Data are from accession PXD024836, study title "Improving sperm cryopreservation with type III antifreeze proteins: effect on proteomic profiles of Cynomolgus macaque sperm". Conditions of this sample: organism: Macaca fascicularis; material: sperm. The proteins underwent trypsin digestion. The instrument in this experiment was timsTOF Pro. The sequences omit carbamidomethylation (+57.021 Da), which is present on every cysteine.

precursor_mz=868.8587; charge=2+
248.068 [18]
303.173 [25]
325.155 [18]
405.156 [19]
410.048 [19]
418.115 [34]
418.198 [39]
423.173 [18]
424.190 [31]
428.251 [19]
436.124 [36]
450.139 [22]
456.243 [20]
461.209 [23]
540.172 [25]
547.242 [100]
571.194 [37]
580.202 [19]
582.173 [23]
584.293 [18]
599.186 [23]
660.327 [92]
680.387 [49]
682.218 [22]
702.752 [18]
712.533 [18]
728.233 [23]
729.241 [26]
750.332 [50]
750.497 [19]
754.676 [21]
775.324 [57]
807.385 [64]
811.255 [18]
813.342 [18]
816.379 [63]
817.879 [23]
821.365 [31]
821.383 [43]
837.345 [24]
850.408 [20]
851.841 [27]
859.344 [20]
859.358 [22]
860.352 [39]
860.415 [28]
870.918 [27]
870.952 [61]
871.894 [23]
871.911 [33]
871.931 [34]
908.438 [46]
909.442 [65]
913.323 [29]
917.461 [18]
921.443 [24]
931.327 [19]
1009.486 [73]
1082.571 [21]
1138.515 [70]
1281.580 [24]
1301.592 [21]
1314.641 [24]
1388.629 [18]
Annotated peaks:
- 303.173: y2
- 418.115: b4-H2O
- 418.198: y3
- 436.124: b4
- 540.172: int CSYE
- 547.242: y4
- 571.194: a5
- 599.186: b5
- 660.327: y5
- 728.233: b6
- 807.385: y6
- 811.255: b7-H2O
- 860.352: precursor-NH3 2+
- 908.438: y7
- 1009.486: y8
- 1138.515: y9
- 1301.592: y10
- 1388.629: y11
Leading candidate: MGCSYETTFLEDQR
Confidence: secure
Modified residues: only the fixed ones
Backbone bonds with an ion: 10 of 13
Observed mass: 1735.703 Da
Order not fixed by the main ion series: M1-C3, Q13-R14